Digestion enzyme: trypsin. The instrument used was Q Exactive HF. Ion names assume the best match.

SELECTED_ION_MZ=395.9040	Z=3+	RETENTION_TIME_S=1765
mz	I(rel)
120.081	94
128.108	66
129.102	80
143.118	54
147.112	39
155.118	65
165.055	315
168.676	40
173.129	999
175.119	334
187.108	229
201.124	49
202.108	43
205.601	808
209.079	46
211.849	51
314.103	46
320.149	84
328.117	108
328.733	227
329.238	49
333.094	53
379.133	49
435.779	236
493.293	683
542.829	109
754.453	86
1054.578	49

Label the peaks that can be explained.
173.129 a2; 493.293 y8++; 175.119 y1; 435.779 y7++; 328.733 y5++; 542.829 y9++; 754.453 y6-NH3; 201.124 b2

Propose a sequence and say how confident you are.
TVDVDRIIVR
Assignment confidence: 99%

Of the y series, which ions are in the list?
y1, y5, y7, y8 and y9.

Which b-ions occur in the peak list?
b2.